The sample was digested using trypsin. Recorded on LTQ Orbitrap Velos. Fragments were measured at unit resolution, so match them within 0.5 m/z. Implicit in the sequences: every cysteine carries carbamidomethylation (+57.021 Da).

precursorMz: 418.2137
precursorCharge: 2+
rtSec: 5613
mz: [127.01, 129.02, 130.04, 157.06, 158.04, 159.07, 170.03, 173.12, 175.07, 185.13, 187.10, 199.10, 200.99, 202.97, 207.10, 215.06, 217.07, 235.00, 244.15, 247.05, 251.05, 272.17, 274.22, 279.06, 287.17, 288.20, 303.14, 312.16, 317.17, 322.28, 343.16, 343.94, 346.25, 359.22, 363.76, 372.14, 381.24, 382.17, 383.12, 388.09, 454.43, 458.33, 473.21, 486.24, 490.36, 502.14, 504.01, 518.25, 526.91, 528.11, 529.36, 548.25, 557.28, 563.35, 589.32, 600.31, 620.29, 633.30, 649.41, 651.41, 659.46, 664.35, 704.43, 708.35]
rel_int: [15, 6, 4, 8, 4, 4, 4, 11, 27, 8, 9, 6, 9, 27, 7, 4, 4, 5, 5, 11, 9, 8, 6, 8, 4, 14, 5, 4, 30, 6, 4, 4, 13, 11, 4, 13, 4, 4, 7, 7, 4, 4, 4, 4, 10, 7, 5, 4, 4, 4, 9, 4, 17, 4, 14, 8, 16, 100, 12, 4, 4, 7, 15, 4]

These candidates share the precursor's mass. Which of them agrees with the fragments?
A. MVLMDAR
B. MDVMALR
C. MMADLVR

Option B. Compare the matched b and y ions: 5 for A, 9 for B and 5 for C.

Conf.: secure, 99%
Labelled peaks:
157.06 → y1-H2O
175.07 → y1
247.05 → b2
288.20 → y2
346.25 → b3
359.22 → y3
473.21 → y4-NH3
490.36 → y4
548.25 → b5
589.32 → y5
633.30 → a6
704.43 → y6